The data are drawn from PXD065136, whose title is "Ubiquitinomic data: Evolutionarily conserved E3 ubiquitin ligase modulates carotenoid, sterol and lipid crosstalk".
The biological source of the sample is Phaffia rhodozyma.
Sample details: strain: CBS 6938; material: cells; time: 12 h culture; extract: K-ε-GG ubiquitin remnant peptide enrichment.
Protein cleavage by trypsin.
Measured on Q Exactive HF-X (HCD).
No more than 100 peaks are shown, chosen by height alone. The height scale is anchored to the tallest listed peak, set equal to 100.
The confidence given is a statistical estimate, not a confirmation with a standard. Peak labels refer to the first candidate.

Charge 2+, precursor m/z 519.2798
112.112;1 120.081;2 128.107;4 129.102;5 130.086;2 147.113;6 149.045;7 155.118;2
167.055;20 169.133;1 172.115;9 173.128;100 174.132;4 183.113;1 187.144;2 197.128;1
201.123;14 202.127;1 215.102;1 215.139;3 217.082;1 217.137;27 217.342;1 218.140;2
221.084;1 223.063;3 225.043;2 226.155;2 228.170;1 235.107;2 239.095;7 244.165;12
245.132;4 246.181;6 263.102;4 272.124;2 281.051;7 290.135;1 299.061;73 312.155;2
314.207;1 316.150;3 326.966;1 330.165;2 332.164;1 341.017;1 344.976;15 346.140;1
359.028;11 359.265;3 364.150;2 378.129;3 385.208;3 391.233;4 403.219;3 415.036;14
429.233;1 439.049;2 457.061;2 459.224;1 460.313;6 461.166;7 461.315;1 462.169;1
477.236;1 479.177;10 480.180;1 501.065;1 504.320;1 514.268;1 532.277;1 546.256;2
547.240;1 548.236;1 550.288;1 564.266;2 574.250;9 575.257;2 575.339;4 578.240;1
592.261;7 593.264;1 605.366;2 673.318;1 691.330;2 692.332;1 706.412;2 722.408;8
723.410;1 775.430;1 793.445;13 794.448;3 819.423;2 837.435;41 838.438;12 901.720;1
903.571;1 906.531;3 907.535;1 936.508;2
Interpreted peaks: 147.113 = y1 | 246.181 = y2 | 359.265 = y3 | 460.313 = y4 | 575.339 = y5 | 722.408 = y6 | 837.435 = y7 | 936.508 = y8 | 201.123 = b2 | 316.150 = b3 | 578.240 = b5 | 129.102 = y1-H2O | 130.086 = y1-NH3 | 228.170 = y2-H2O | 819.423 = y7-H2O | 183.113 = b2-H2O | 173.128 = a2 | 312.155 = int DTL-H2O | 314.207 = int TLV | 330.165 = int DTL | 346.140 = int FDT-H2O | 364.150 = int FDT | 378.129 = int DFD | 429.233 = int DTLV | 477.236 = int FDTL | 479.177 = int DFDT | 120.081 = imm(F) | 174.132 = a2 isotope | 202.127 = b2 isotope | 461.315 = y4 isotope | 480.180 = int DFDT isotope | 723.410 = y6 isotope | 838.438 = y7 isotope
Hits:
#1 TVDFDTLVK (confidence 99%)
Modifications: none; Chemical formula: C47H76N10O16; Monoisotopic mass: 1036.5441 Da; Mass error: +0.9 ppm; Matched intensity: 43%; Bonds covered: 8 of 8; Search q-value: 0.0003; Species: Phaffia rhodozyma; Precursor neutral mass: 1036.545 Da; Stretches of unproven order: none